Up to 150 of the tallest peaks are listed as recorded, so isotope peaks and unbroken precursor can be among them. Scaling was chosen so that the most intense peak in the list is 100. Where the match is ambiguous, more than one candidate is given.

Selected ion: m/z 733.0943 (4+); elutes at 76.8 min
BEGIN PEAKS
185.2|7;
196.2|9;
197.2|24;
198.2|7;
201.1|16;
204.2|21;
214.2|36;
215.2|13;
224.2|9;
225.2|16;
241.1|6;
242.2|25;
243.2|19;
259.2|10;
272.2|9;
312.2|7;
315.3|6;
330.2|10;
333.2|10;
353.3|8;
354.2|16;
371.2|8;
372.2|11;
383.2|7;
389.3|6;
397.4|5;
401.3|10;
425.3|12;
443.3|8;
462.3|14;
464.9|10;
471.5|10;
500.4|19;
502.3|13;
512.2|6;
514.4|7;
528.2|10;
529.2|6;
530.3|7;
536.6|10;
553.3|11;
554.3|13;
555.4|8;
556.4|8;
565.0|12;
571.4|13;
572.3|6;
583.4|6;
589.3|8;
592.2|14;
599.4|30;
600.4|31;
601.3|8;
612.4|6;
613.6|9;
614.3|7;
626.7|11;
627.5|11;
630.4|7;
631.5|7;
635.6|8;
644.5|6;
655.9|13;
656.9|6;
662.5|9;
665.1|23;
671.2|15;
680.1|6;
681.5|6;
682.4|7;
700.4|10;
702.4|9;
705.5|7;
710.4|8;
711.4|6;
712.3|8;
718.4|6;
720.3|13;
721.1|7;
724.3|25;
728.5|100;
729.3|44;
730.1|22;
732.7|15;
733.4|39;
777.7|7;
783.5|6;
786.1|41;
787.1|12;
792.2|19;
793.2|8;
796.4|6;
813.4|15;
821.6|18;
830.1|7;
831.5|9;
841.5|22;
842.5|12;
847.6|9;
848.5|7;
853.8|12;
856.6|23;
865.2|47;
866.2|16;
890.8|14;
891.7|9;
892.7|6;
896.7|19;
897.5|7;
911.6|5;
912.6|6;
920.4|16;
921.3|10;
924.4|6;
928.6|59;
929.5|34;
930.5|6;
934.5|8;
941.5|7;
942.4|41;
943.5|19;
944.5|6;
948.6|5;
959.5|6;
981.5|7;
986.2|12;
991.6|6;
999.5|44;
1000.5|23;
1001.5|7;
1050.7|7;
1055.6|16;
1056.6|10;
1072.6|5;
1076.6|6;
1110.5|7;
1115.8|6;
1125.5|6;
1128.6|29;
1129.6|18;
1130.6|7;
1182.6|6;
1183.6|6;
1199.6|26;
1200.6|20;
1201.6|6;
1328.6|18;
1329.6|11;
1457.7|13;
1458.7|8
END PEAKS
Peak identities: y8 = 928.6, y16(2+) = 865.2, y9 = 999.5, b8-NH3 = 942.4, y14(2+) = 786.1, a2 = 214.2, y11(2+) = 600.4, y5 = 599.4, y10 = 1128.6, y11 = 1199.6, b2 = 242.2, y12(2+) = 665.1, y9+i = 1000.5, y7 = 841.5, y2 = 204.2, y11+i = 1200.6, b8-NH3+i = 943.5, y9(2+) = 500.4, y15(2+) = 821.6, y10+i = 1129.6, y12 = 1328.6, b9-NH3 = 1055.6, b2-NH3 = 225.2, b3-NH3 = 354.2, b7-NH3 = 813.4, y4 = 462.3, b5-NH3 = 554.3, b5 = 571.4, y13 = 1457.7, y7+i = 842.5, b4-NH3 = 425.3, y10(2+) = 565.0, y18(2+) = 986.2, y12+i = 1329.6, b5-H2O = 553.3, y8(2+) = 464.9, b9-NH3+i = 1056.6, y3 = 333.2, b2-H2O = 224.2, y13+i = 1458.7, b3 = 371.2, b3-H2O = 353.3, y9-H2O = 981.5, y10-H2O = 1110.5, y19(2+) = 1050.7, b8-H2O = 941.5, b6-NH3 = 682.4, b6-H2O = 681.5, y11-NH3 = 1182.6, b8 = 959.5, y3-H2O = 315.3, b5+i = 572.3, b9 = 1072.6
Best match: QLEAEKMELQ(+0.98)SALEEAEASLEHEEGK [40%]; alternatively Q(+0.98)LEAEKMELQSALEEAEASLEHEEGK [40%]
The doubt is over which residue is modified.
Neutral mass: 2928.348 Da

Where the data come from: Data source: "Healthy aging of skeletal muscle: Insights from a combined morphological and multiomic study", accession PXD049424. The analysed material came from Homo sapiens. Recorded for this sample: material: skeletal muscle biopsy; clinical group: healthy (no neuromuscular disorder); extract: whole tissue protein lysate, tryptic digest. The digest was prepared with trypsin. Instrument: Orbitrap Fusion Lumos; fragmentation: HCD. MS2 resolution: low (0.5 m/z tolerance).